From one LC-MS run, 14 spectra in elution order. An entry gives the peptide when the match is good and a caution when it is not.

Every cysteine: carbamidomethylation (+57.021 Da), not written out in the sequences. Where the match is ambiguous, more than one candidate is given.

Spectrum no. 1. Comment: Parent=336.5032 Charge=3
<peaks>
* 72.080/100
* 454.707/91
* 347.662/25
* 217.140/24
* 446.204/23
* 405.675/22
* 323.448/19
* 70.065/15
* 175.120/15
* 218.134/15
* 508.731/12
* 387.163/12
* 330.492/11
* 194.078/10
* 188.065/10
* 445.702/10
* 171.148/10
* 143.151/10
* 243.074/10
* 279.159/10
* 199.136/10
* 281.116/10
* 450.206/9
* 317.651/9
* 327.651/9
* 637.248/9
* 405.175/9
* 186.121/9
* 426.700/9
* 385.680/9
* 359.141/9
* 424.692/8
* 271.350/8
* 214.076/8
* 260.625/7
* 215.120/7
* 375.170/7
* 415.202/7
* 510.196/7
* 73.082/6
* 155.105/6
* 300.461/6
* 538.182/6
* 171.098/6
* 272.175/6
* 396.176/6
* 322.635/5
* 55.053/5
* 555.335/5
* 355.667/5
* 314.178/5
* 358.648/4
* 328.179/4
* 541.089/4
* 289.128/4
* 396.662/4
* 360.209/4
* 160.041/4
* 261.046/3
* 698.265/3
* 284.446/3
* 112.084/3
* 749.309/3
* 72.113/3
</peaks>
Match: VVDGEVVPR with a potassium ion in place of a proton (+37.956 Da); the site is not settled
Chance of being right: 0.90
Neutral mass: 1006.488 Da
Peak assignments:
mz,ion
72.08,imm(V)
454.71,y8^2
347.66,y6^2
70.07,imm(P)
330.49,parent-18^3
445.70,y8-18^2
171.15,a2
637.25,b6
405.18,y7^2
186.12,y3^2
73.08,imm(V) isotope
538.18,b5
396.66,y7-17^2
112.08,imm(R-17)

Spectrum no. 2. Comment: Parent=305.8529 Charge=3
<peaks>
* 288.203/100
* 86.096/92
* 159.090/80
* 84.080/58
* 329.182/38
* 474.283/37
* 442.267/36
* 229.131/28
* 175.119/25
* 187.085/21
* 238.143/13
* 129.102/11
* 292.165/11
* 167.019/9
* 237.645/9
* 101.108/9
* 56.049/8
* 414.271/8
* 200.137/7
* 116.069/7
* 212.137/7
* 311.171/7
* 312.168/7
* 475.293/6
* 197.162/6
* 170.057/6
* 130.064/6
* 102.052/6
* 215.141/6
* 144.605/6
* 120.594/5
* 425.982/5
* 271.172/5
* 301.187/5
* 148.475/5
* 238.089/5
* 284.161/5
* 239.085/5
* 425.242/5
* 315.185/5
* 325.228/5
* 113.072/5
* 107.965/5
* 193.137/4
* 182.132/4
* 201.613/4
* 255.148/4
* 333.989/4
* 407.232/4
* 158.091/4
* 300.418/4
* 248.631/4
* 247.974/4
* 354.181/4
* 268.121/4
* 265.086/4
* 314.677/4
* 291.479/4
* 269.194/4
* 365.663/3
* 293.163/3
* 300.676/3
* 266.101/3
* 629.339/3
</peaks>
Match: KAELWIR
Chance of being right: 0.90
Monoisotopic mass: 914.5338 Da; Mass error: +3.4 ppm; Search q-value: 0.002; Neutral mass: 914.537 Da
Peak assignments:
mz,ion
288.20,y2
86.10,imm(L/I)
159.09,imm(W)
84.08,imm(K-17)
329.18,b3
474.28,y3
442.27,b4
229.13,y3-17^2
175.12,y1
237.65,y3^2
101.11,a1
414.27,a4
200.14,b2
311.17,b3-18
144.61,y2^2
301.19,a3
425.24,b4-17
182.13,b2-18
158.09,y1-17
314.68,b5^2

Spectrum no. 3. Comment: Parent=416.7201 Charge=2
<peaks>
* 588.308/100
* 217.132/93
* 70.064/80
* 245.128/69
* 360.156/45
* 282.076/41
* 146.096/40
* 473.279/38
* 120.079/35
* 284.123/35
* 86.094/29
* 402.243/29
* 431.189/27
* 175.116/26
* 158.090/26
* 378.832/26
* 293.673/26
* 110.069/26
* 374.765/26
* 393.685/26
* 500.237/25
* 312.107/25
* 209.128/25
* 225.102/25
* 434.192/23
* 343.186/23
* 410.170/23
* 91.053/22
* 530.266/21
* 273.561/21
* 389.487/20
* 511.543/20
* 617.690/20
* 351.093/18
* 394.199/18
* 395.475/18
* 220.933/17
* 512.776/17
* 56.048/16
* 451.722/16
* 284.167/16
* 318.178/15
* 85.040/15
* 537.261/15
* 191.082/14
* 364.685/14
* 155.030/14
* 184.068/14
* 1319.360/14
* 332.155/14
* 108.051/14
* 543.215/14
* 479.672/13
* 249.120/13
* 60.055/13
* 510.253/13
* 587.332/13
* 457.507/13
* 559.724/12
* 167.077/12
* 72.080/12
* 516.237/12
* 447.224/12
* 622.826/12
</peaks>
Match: [+26.0157]-FADAVGAR
Chance of being right: 0.85
Monoisotopic mass: 831.4239 Da; Mass error: +2.1 ppm; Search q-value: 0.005; Neutral mass: 831.426 Da
Peak assignments:
mz,ion
588.31,y6
217.13,a2
245.13,b2
360.16,b3
146.10,a1
473.28,y5
120.08,imm(F)
402.24,y4
431.19,b4
175.12,y1
158.09,y1-17
530.27,b5
332.16,a3
72.08,imm(V)

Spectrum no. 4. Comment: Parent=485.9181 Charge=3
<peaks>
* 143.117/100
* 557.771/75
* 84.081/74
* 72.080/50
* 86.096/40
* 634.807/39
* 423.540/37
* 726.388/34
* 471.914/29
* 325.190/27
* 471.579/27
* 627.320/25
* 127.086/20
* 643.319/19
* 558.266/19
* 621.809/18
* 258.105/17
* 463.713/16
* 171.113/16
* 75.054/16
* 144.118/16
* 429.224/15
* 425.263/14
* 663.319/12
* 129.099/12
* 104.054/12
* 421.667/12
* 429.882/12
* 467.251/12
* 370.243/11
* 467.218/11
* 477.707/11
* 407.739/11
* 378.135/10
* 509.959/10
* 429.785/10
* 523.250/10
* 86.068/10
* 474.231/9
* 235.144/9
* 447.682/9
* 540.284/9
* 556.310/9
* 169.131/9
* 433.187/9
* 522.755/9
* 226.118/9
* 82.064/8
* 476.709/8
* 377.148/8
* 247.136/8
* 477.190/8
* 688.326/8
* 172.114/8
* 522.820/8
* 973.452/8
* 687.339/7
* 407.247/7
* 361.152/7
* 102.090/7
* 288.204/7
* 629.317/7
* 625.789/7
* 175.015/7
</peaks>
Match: GIK[+43.0058]AADMVSDHIR
Chance of being right: 0.90
Monoisotopic mass: 1454.7300 Da; Mass error: +1.7 ppm; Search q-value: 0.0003; Neutral mass: 1454.732 Da
Peak assignments:
mz,ion
143.12,a2
557.77,y10^2
72.08,imm(V)
86.10,imm(L/I)
634.81,y11-17^2
726.39,y6
325.19,b3-17
627.32,y5
643.32,y11^2
171.11,b2
429.22,y7^2
425.26,y3
104.05,imm(M)
540.28,y4
288.20,y2

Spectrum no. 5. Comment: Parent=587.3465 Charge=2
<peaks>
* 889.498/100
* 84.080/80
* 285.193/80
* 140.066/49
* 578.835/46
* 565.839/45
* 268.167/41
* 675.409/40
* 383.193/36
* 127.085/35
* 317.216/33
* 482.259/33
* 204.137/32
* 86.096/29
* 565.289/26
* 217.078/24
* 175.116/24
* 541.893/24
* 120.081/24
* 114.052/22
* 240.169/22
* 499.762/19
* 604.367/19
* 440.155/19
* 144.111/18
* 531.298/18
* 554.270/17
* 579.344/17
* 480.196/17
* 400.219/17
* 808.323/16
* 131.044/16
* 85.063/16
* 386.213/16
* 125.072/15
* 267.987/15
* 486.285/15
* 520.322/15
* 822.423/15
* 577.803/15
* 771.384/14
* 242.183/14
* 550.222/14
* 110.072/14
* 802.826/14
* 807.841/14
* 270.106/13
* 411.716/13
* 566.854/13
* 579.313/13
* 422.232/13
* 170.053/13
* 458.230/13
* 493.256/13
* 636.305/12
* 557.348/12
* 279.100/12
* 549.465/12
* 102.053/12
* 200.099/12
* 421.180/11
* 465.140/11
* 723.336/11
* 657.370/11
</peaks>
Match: LK[+43.0058]DVASTVLGK
Chance of being right: 0.90
Monoisotopic mass: 1172.6765 Da; Mass error: +1.7 ppm; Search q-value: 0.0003; Neutral mass: 1172.678 Da
Peak assignments:
mz,ion
889.50,y9
84.08,imm(K-17)
285.19,b2
578.84,parent-17^2
268.17,b2-17
675.41,y7
383.19,b3-17
317.22,y3
482.26,b4-17
204.14,y2
86.10,imm(L/I)
604.37,y6
400.22,b3

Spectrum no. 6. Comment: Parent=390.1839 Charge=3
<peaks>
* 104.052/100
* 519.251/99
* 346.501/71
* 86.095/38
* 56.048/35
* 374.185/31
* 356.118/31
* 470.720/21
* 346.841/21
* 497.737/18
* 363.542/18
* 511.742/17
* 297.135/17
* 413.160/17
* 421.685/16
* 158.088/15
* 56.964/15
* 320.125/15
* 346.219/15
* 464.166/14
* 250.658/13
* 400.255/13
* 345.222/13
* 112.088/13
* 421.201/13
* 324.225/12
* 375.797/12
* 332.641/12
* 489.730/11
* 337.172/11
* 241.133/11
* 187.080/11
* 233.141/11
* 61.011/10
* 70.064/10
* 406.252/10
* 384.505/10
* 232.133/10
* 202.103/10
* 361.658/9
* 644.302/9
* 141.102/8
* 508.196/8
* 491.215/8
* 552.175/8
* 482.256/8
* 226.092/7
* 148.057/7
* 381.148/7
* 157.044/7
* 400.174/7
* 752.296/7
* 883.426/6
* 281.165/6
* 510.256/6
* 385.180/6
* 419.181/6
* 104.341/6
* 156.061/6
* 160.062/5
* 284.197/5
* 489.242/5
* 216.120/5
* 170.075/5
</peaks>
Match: unidentified
Neutral mass: 1167.530 Da

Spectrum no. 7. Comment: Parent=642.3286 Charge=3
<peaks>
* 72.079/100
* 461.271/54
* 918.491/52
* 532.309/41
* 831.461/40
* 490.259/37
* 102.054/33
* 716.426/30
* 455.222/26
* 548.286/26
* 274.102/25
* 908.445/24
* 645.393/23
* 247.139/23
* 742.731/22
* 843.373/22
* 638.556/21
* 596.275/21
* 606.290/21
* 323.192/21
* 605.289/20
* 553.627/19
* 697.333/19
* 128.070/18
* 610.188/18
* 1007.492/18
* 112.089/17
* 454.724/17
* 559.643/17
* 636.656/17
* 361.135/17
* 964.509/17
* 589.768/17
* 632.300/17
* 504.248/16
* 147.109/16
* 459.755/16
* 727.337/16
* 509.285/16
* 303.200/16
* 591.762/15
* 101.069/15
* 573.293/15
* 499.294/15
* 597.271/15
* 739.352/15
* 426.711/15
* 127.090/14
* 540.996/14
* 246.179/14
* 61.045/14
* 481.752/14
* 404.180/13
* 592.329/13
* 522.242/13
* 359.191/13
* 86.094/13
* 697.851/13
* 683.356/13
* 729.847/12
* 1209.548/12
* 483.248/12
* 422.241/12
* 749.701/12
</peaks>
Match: K[+43.0058]QWHDLGVSDALAGTGVK
Chance of being right: 0.80
Close rivals: [+43.0058]-KQWHDLGVSDALAGTGVK (0.10)
These differ only in where the modification sits.
Neutral mass: 1923.964 Da
Peak assignments, taking the likeliest candidate:
mz,ion
72.08,imm(V)
461.27,y5
918.49,y10
532.31,y6
831.46,y9
716.43,y8
274.10,SDA internal
908.45,b7
645.39,y7
596.28,b10-18^2
606.29,b4-17
605.29,b10^2
697.33,b12^2
1007.49,b8
454.72,b7^2
636.66,parent-17^3
632.30,b11-17^2
504.25,b8^2
459.76,y10^2
509.29,y11^2
303.20,y3
246.18,y2
86.09,imm(L/I)
1209.55,b10

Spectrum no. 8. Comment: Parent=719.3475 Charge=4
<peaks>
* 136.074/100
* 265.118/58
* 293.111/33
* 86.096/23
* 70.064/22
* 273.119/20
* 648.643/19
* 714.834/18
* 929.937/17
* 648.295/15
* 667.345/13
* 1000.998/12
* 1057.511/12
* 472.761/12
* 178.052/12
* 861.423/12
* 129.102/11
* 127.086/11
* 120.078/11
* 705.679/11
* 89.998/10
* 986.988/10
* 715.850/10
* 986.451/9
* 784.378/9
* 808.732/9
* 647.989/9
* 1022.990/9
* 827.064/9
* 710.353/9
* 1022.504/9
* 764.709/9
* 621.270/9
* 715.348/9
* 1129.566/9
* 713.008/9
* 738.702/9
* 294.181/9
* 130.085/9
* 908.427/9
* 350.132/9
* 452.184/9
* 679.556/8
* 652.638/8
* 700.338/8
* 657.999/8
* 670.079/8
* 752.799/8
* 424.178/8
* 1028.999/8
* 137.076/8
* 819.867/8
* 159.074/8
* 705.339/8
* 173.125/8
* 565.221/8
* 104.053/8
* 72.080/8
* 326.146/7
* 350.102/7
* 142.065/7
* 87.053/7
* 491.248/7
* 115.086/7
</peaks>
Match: YEGTGGPVAALGGWHMTMNPNATDKK[+43.0058]K
Chance of being right: 0.20
Close rivals: YEGTGGPVAALGGWHMTMNPNATDK[+43.0058]KK (0.15)
These differ only in where the modification sits.
Neutral mass: 2873.361 Da
Peak assignments, taking the likeliest candidate:
mz,ion
136.07,imm(Y)
265.12,a2
293.11,b2
86.10,imm(L/I)
70.06,imm(P)
273.12,GTGG internal
714.83,parent-18^4
929.94,y16^2
1057.51,y19^2
472.76,y8^2
861.42,y25^3
129.10,y1-18
705.68,y19^3 isotope
808.73,y23^3
130.09,y1-17
350.13,b3
137.08,imm(Y) isotope
159.07,GT internal
705.34,y19^3
565.22,b6
104.05,imm(M)
72.08,imm(V)
326.15,NPN internal

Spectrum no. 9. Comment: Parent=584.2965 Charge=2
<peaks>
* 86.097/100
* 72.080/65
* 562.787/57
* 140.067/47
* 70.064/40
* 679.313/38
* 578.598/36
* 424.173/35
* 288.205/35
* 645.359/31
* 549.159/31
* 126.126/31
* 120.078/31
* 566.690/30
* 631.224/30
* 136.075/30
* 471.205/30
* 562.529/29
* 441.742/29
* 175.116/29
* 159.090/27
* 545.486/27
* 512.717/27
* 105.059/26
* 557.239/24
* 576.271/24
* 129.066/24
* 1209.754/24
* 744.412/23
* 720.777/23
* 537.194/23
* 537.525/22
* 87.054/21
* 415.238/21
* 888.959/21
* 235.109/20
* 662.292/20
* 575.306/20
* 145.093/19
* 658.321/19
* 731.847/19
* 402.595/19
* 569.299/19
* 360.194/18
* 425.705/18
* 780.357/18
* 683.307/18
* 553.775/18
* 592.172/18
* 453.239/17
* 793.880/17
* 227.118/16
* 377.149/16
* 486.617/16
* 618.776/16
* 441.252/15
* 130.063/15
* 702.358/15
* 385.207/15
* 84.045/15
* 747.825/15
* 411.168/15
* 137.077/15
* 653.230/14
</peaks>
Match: no peptide assigned
Neutral mass: 1166.578 Da

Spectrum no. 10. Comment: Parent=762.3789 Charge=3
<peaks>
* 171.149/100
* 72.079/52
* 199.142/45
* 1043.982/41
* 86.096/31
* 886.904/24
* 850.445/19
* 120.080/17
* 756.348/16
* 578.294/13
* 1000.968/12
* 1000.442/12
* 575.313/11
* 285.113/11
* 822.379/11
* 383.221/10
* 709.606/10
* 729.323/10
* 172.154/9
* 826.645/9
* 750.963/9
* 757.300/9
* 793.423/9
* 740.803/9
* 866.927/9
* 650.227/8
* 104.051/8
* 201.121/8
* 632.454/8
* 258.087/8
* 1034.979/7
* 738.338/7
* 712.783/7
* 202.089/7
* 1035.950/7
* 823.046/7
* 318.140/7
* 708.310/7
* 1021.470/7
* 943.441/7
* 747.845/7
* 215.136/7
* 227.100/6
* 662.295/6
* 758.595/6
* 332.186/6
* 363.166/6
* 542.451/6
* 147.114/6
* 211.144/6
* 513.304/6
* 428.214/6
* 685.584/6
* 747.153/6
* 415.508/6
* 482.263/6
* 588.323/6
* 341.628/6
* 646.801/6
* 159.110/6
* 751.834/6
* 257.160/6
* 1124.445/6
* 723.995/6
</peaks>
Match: VVSNLEDIEADDLGFAGSVGQK with a sodium ion in place of a proton (+21.982 Da); the site is not settled
Chance of being right: 0.40
Neutral mass: 2284.115 Da
Peak assignments:
mz,ion
171.15,a2
72.08,imm(V)
199.14,b2
1043.98,y20^2
86.10,imm(L/I)
886.90,y17^2
850.45,y9
120.08,imm(F)
575.31,y6
822.38,y16^2
172.15,a2 isotope
793.42,y8
1034.98,y20-18^2
1021.47,b9
943.44,y18^2
363.17,FAGS internal
147.11,y1
513.30,b5
482.26,y10^2
257.16,y2-18

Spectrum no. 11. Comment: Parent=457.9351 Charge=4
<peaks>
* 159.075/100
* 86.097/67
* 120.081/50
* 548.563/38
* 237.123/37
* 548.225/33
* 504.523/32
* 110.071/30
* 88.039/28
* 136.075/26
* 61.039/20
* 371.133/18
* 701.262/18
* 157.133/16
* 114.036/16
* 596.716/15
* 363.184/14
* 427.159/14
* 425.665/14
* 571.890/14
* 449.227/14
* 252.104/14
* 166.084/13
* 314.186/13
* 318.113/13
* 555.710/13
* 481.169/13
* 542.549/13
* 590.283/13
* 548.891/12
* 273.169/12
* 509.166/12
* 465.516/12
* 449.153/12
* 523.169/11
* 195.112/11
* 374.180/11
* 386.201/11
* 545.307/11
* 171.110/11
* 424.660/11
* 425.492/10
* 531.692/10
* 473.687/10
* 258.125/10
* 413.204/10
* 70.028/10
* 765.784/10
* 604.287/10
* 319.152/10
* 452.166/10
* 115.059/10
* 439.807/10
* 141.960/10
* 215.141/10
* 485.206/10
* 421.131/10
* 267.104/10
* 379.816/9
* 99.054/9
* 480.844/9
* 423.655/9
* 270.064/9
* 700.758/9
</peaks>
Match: DAIEHAMDLYEEHFA and a calcium ion in place of two protons (+37.947 Da), position not fixed by the fragments
Chance of being right: 0.90
Neutral mass: 1827.711 Da
Peak assignments:
mz,ion
159.08,a2
86.10,imm(L/I)
120.08,imm(F)
548.56,y13^3 isotope
237.12,y2
548.23,y13^3
110.07,imm(H)
88.04,a1
136.08,imm(Y)
596.72,y9^2
571.89,y14^3
318.11,AMD internal
374.18,y3
473.69,y7^2
319.15,b6^2
485.21,y4-18
700.76,y11^2

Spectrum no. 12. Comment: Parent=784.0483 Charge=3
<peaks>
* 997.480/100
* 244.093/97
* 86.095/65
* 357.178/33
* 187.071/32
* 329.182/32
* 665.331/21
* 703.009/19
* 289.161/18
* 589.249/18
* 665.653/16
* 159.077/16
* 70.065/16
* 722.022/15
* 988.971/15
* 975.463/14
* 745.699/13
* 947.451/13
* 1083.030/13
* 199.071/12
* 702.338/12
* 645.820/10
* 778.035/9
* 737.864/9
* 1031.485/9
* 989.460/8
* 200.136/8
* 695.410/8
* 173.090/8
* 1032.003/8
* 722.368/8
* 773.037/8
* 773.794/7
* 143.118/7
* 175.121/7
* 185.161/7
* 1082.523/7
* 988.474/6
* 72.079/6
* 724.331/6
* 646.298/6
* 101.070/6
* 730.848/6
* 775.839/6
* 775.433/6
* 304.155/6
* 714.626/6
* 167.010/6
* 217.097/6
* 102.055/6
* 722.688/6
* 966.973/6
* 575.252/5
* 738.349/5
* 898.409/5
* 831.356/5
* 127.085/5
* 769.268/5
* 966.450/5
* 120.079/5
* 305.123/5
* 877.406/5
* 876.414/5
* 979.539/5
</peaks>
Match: DAGLPENITVEIIAGSQVTDNR with a calcium ion in place of two protons (+37.947 Da); the site is not settled
Chance of being right: 0.40
Neutral mass: 2349.123 Da
Peak assignments:
mz,ion
997.48,y18^2
244.09,b3
86.10,imm(L/I)
357.18,b4
187.07,b2
329.18,a4
289.16,y2
159.08,a2
70.07,imm(P)
722.02,y20^3
988.97,y18-17^2
745.70,y21^3
947.45,y9
1083.03,y20^2 isotope
778.04,parent-18^3
175.12,y1
1082.52,y20^2
988.47,y18-18^2
72.08,imm(V)
101.07,imm(Q)
102.06,imm(E)
876.41,y8

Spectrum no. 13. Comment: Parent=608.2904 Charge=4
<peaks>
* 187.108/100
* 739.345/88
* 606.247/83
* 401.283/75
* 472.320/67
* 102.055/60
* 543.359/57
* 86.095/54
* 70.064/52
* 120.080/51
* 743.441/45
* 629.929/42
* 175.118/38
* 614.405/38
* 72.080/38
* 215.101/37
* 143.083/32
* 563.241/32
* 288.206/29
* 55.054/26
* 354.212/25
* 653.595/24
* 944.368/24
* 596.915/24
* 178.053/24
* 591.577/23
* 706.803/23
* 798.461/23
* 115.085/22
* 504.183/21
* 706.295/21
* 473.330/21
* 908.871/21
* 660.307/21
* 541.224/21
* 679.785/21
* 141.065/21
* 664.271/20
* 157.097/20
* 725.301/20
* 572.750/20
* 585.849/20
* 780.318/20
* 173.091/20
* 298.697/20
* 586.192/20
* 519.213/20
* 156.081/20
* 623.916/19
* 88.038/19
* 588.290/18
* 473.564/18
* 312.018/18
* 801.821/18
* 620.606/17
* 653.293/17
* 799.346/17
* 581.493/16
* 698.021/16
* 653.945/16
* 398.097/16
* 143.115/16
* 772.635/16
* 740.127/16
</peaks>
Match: DVTRPEGEEVFNFEEAAAILR with a calcium ion in place of two protons (+37.947 Da) (unlocalised)
Chance of being right: 0.40
Neutral mass: 2429.132 Da
Peak assignments:
mz,ion
187.11,a2
739.35,y19^3
401.28,y3
472.32,y4
102.06,imm(E)
543.36,y5
86.10,imm(L/I)
70.06,imm(P)
120.08,imm(F)
743.44,y7
175.12,y1
614.41,y6
72.08,imm(V)
215.10,b2
288.21,y2
706.80,b12^2 isotope
706.30,b12^2
908.87,b15^2
88.04,a1

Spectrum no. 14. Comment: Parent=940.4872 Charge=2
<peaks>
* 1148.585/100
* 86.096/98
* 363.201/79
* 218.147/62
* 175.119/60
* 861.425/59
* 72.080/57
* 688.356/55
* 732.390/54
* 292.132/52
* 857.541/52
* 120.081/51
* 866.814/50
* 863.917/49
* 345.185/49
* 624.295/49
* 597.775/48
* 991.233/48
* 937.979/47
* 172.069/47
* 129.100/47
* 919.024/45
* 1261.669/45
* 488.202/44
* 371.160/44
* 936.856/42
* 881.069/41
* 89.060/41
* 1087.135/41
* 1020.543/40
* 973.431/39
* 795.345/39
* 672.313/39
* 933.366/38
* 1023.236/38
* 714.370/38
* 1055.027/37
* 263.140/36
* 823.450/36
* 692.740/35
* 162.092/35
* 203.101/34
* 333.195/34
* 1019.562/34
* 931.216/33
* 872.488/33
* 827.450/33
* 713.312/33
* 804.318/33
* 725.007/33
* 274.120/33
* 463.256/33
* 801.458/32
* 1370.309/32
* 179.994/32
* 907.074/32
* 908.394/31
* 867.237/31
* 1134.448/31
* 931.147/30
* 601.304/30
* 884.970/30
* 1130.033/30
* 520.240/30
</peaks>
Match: FSGVDLIEFALN[+0.9840]QNLAK
Chance of being right: 0.35
Close rivals: FSGVDLIEFALNQN[+0.9840]LAK (0.30); FSGVDLIEFALNQ[+0.9840]NLAK (0.25)
These differ only in where the modification sits.
Neutral mass: 1878.960 Da
Peak assignments, taking the likeliest candidate:
mz,ion
1148.59,y10
86.10,imm(L/I)
218.15,y2
861.43,b8
72.08,imm(V)
688.36,y6
732.39,b7
292.13,b3
120.08,imm(F)
1261.67,y11
714.37,b7-18
823.45,y15^2
1019.56,y9
872.49,y8
274.12,b3-18
801.46,y7
601.30,b6-18

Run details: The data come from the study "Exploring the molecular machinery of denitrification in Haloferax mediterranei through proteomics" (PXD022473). Source organism: Haloferax mediterranei ATCC 33500. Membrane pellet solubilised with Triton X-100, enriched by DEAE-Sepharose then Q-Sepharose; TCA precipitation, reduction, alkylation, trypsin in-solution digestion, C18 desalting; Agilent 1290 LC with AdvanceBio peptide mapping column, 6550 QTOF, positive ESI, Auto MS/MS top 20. Recorded for this sample: strain: R-4 (ATCC 33500); material: membrane fraction (detergent micelles); genotype: wild type; treatment: anaerobic with 50 mM nitrate (denitrifying); time: 6 days anaerobic incubation; medium: 20% salt water with 0.5% yeast extract; extract: Triton X-100 solubilised membrane proteins; method: reversed-phase peptide LC, positive ESI QTOF, Auto MS/MS. Proteolysis: trypsin. Precursors were fragmented using CID.